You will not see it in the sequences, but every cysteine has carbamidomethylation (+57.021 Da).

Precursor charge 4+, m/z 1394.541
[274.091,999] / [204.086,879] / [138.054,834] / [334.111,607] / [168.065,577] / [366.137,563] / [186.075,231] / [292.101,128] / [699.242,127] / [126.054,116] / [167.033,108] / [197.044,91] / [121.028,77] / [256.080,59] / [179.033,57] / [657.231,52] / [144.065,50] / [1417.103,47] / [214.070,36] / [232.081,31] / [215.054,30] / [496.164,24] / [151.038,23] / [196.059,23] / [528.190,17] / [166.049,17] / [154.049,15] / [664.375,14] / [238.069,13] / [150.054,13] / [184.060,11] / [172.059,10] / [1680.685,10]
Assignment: no confident match
Measured neutral mass: 5574.135 Da

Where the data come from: The sample under study is from Equus caballus. The study compares the protein composition and the site-specific N-glycosylation of four commercial pregnant mare serum gonadotropin (equine chorionic gonadotropin) products by proteomics. Each product is one run, analysed for protein identification and glycopeptides. Conditions of this sample: material: pregnant mare serum gonadotropin product; product: company B. Proteolysis: trypsin. Data were collected on Q Exactive.